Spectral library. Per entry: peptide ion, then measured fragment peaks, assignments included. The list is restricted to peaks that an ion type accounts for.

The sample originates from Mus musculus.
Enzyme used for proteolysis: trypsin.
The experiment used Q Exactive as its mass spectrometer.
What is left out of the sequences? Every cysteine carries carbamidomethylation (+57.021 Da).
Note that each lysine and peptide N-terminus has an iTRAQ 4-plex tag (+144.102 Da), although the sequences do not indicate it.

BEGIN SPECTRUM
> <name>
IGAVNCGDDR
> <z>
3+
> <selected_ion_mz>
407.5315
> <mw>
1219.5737
m/z,rel. int.,annotation
112.09,5,immonium R-NH3
133.04,10,immonium C(cam)
145.11,22,whole tag
157.11,2,y1-H2O
158.09,13,y1-NH3
175.12,69,y1
230.20,5,a1
258.19,8,b1
272.14,3,y2-H2O
273.12,9,y2-NH3
290.15,62,y2
315.21,12,b2
358.26,38,a3
386.25,100,b3
388.14,2,y3-NH3
405.17,15,y3
457.33,10,a4
462.19,19,y4
485.32,26,b4
599.36,8,b5
622.22,9,y5
719.24,10,y6-NH3
736.27,3,y6
END SPECTRUM
Probability: 99%

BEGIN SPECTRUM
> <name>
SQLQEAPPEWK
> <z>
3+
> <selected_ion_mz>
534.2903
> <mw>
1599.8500
m/z,rel. int.,annotation
102.06,14,immonium E
145.11,40,whole tag
291.21,100,y1
352.20,13,y4²⁺
360.20,12,b2
473.28,16,b3
477.30,24,y2
601.34,16,b4
606.33,7,y3
703.39,23,y4
730.39,20,b5
800.45,14,y5
801.43,8,b6
END SPECTRUM
Probability: 99%

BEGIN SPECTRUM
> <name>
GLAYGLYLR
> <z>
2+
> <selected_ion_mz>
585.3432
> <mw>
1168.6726
m/z,rel. int.,annotation
112.09,6,immonium R-NH3
136.08,57,immonium Y
145.11,26,whole tag
158.09,24,y1-NH3
174.13,20,a1
175.12,100,y1
202.13,41,b1
249.16,12,int(LY-CO)
271.18,15,y2-NH3
277.15,8,int(LY)
287.22,27,a2
288.20,8,y2
315.21,43,b2
334.18,14,int(YGL)
358.26,12,a3
386.25,52,b3
434.24,18,y3-NH3
451.27,9,y3
521.32,12,a4
547.32,6,y4-NH3
549.32,16,b4
606.34,50,b5
621.37,36,y5
691.42,9,a6
719.42,38,b6
784.44,48,y6
855.47,57,y7
864.47,20,b7-H2O
882.49,10,b7
968.55,33,y8
END SPECTRUM
Probability: 99%

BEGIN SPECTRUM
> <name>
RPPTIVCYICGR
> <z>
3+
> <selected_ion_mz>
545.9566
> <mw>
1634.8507
m/z,rel. int.,annotation
133.04,18,immonium C(cam)
136.08,28,immonium Y
145.11,12,whole tag
158.09,11,y1-NH3
175.12,25,y1
232.14,10,y2
289.68,12,b4-H2O²⁺
296.11,16,int(CY-CO)
298.68,30,b4²⁺
324.10,12,int(CY)
355.23,22,b5²⁺
375.14,21,y3-NH3
392.17,36,y3
404.76,14,b6²⁺
437.18,8,int(CYI)
484.78,9,b7²⁺
505.26,49,y4
568.37,11,a4
578.35,28,b4-H2O
596.36,28,b4
668.32,60,y5
681.45,39,a5
709.45,41,b5
780.52,19,a6
808.52,16,b6
811.32,7,y6-NH3
828.35,100,y6
927.42,36,y7
END SPECTRUM
Probability: 99%

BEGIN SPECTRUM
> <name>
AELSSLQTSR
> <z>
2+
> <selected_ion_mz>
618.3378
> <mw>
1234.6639
m/z,rel. int.,annotation
145.11,100,whole tag
158.09,10,y1-NH3
175.12,32,y1
188.15,8,a1
216.15,10,b1
245.12,5,y2-NH3
262.15,6,y2
317.19,8,a2
343.20,13,int(LQT)
345.19,19,b2
430.28,5,a3
458.27,11,b3
491.26,3,y4
527.29,4,b4-H2O
545.31,5,b4
604.34,4,y5
609.34,3,prec-H2O²⁺
614.32,9,b5-H2O
632.34,6,b5
691.37,9,y6
727.41,3,b6-H2O
778.41,25,y7
873.48,4,b7
891.49,19,y8
1002.52,4,y9-H2O
1020.53,20,y9
END SPECTRUM
Probability: 99%

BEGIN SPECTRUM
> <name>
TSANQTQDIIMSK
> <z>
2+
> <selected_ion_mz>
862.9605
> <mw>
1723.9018
m/z,rel. int.,annotation
145.11,56,whole tag
218.16,30,a1
230.11,6,int(QT)
243.11,7,int(NQ)
246.16,31,b1
291.21,100,y1
305.19,5,a2
333.19,13,b2
345.14,15,int(TQD)
357.18,11,int(QDI)
360.24,10,y2-H2O
376.23,14,a3
378.25,98,y2
386.22,12,b3-H2O
404.23,29,b3
473.20,6,int(QTQD)
491.28,10,y3-H2O
509.29,59,y3
518.27,36,b4
622.37,35,y4
646.33,26,b5
735.46,19,y5
850.48,11,y6
875.43,6,b7
973.43,10,b8-NH3
978.54,5,y7
990.46,32,b8
1079.59,8,y8
1103.55,7,b9
END SPECTRUM
Probability: 99%